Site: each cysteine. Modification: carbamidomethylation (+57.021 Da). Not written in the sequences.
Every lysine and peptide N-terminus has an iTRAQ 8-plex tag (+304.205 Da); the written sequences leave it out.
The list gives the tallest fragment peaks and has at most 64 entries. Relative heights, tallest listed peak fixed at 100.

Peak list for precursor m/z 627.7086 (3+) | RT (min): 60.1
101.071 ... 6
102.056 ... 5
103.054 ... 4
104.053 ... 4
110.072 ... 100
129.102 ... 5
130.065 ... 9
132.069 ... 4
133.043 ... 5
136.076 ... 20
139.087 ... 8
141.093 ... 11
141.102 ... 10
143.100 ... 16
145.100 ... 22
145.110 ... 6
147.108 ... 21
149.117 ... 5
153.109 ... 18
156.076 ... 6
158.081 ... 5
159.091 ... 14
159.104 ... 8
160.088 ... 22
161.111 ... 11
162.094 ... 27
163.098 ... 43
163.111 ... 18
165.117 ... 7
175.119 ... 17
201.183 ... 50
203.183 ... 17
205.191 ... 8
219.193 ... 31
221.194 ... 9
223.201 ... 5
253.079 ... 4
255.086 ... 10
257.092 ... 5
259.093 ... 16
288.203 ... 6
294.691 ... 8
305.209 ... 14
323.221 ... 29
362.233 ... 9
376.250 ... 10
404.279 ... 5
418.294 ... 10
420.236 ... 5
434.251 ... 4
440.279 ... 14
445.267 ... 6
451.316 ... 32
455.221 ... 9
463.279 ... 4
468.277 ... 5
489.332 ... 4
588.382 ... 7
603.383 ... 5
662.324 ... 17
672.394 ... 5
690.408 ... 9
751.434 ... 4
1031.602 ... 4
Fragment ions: imm(H) at 110.072; y(1) at 451.316; imm(Y) at 136.076; b(1) at 376.250; b(4) at 690.408; y(2)^2+ at 294.691; y(2) at 588.382; b(4)-18 at 672.394; b(3) at 603.383; b(7) at 1031.602; b(2) at 489.332; y(3) at 751.434
Call: ALNSIIDVYHK
Assignment confidence: 85%
Not ruled out: something unlisted, probability 15%
Modifications: only the fixed ones
Theoretical neutral mass: 1880.0981 Da
Matched intensity: 25%
Neutral mass: 1880.104 Da

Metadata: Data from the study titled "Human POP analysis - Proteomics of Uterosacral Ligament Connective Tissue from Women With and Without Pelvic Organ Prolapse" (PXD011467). Organism: Homo sapiens. The proteins underwent trypsin digestion. Instrument of acquisition: Q Exactive.